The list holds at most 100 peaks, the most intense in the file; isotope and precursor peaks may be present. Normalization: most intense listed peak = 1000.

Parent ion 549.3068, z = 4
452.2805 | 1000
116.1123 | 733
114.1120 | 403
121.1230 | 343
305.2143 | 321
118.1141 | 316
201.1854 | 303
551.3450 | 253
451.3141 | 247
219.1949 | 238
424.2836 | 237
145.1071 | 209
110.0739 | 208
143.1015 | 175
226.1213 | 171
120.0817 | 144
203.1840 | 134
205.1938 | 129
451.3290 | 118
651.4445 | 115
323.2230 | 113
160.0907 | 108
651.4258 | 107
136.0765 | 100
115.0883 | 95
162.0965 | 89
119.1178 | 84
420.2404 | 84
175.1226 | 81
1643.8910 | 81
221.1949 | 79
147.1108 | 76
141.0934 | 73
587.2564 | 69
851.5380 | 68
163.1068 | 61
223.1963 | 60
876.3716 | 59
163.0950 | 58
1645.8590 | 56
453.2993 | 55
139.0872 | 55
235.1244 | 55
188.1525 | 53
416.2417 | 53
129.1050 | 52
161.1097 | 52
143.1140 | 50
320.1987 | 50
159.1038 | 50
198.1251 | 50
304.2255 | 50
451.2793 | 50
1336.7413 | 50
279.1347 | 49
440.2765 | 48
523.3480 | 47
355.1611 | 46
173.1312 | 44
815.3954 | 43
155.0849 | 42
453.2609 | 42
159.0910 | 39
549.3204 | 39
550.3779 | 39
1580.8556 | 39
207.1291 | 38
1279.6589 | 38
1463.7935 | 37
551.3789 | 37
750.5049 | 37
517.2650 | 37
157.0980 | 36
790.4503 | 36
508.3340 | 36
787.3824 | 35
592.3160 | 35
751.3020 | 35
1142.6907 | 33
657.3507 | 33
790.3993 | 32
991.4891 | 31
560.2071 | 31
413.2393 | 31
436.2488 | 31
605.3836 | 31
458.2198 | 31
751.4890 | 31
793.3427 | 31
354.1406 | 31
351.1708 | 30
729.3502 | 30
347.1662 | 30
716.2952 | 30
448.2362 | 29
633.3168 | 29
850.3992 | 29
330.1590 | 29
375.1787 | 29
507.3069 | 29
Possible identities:
#1 [iTRAQ8plex]-FVPQEM[Oxidation]GPHTVTVK[iTRAQ8plex]: very strong
Mods: an iTRAQ 8-plex tag on the N-terminus, oxidation on M6 and an iTRAQ 8-plex tag on K14
Chemical formula: C85[13C]14H160N24[15N]2O27S
Precursor error: -4.4 ppm
Matched intensity: 40%
Bond coverage: 7 of 13
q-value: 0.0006
From protein: Calponin-homology (CH) domain-containing protein (FLNC, A0ABI7X0H7)
Protein positions: 2294-2307
Species: Felis catus
Neutral mass: 2193.198 Da
Order not fixed by the main ion series: P3-M6, G7-H9, T12-V13
Annotation: 451.31 y1, 651.43 y3, 750.50 y4, 851.54 y5, 1142.69 y8, 1643.89 y12, 452.28 b1, 551.35 b2, 424.28 a1, 523.35 a2, 355.16 internal PQE, 110.07 imm(H), 114.11 reporter ion, 116.11 reporter ion, 118.11 reporter ion, 119.12 reporter ion

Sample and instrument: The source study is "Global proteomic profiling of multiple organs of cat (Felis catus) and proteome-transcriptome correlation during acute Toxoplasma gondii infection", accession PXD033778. The material is from Felis catus. Sample conditions: time: 7 days post-infection. The protease used was trypsin. Measured on TripleTOF 5600.